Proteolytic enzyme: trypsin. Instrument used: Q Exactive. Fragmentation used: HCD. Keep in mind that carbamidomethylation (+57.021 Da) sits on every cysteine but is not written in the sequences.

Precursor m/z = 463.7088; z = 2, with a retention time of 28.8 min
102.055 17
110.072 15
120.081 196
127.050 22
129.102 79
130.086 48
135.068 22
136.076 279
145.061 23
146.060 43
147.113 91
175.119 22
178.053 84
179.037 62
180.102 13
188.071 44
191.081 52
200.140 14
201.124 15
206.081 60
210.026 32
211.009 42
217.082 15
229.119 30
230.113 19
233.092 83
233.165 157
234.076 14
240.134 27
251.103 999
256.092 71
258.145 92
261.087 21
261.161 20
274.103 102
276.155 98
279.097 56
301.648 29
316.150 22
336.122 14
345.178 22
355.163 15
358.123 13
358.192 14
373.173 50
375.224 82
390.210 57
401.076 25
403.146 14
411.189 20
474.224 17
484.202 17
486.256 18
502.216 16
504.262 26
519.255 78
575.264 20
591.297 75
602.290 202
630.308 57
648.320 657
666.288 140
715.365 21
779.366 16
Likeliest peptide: DYGSEVEK, 0.99
Mods: none
Chemical formula: C39H59N9O17
Calculated monoisotopic mass: 925.4029 Da
Intensity explained: 64%
Backbone bonds with an ion: 6 of 7
Precursor neutral mass: 925.403 Da
Annotated peaks:
102.055	Imm-E
127.050	internal-GS-H2O
129.102	y1-H2O
130.086	y1-NH3
136.076	Imm-Y
145.061	internal-GS
147.113	y1
201.124	internal-EV-CO
217.082	internal-SE
229.119	internal-EV
251.103	a2
256.092	internal-GSE-H2O
258.145	y2-H2O
261.087	b2-H2O
274.103	internal-GSE
276.155	y2
279.097	b2
316.150	y6-NH3^2+
336.122	b3
358.192	y3-NH3
373.173	internal-GSEV
375.224	y3
486.256	y4-H2O
504.262	y4
591.297	y5
630.308	y6-H2O
648.320	y6